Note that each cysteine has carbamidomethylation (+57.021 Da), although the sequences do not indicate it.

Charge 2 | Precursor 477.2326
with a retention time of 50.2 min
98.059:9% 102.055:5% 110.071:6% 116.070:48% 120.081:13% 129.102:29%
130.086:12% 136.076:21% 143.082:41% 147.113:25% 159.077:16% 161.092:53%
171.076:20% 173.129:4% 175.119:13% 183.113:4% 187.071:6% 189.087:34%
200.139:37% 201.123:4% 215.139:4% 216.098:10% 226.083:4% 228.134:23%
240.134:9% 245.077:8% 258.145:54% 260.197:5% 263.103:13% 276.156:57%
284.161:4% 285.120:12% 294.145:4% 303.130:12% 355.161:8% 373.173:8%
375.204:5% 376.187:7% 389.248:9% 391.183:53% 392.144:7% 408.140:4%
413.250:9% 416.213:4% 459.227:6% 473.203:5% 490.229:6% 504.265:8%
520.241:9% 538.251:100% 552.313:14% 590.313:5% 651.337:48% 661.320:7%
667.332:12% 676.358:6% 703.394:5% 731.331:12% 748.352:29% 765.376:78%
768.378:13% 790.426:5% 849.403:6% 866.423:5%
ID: STNIFDEK (99%)
PTMs: none | Chemical formula: C41H64N10O16 | Precursor mass error: +0.5 ppm | Matched intensity: 70% | Bonds covered: 7 of 7 | From protein: Uncharacterized protein (g.34946, A0A1B6FG02) | Residues: 78-85
Peak labels:
98.059:9%[unassigned] 102.055:5%[E immonium] 110.071:6%[unassigned] 116.070:48%[unassigned] 120.081:13%[F immonium] 129.102:29%[y1-H2O]
130.086:12%[y1-NH3] 136.076:21%[unassigned] 143.082:41%[unassigned] 147.113:25%[y1] 159.077:16%[unassigned] 161.092:53%[a2]
171.076:20%[b2-H2O] 173.129:4%[unassigned] 175.119:13%[unassigned] 183.113:4%[unassigned] 187.071:6%[unassigned] 189.087:34%[b2]
200.139:37%[int(NI-CO)] 201.123:4%[unassigned] 215.139:4%[unassigned] 216.098:10%[int(TN)] 226.083:4%[unassigned] 228.134:23%[int(NI)]
240.134:9%[unassigned] 245.077:8%[int(DE)] 258.145:54%[y2-H2O] 260.197:5%[unassigned] 263.103:13%[int(FD)] 276.156:57%[y2]
284.161:4%[unassigned] 285.120:12%[b3-H2O] 294.145:4%[unassigned] 303.130:12%[b3] 355.161:8%[unassigned] 373.173:8%[y3-H2O]
375.204:5%[int(NIF)] 376.187:7%[int(IFD)] 389.248:9%[unassigned] 391.183:53%[y3] 392.144:7%[int(FDE)] 408.140:4%[unassigned]
413.250:9%[unassigned] 416.213:4%[b4] 459.227:6%[unassigned] 473.203:5%[unassigned] 490.229:6%[int(NIFD)] 504.265:8%[unassigned]
520.241:9%[y4-H2O] 538.251:100%[y4] 552.313:14%[unassigned] 590.313:5%[unassigned] 651.337:48%[y5] 661.320:7%[unassigned]
667.332:12%[unassigned] 676.358:6%[unassigned] 703.394:5%[unassigned] 731.331:12%[unassigned] 748.352:29%[y6-NH3] 765.376:78%[y6]
768.378:13%[unassigned] 790.426:5%[unassigned] 849.403:6%[y7-NH3] 866.423:5%[y7]

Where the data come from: Conditions of this sample: organism: Cuerna striata; material: spermatostyles (pooled from several males); extract: SDS-PAGE gel slice, in-gel tryptic digest; fraction: gel slice 2. Protease used: trypsin. Which instrument? Orbitrap Fusion Lumos.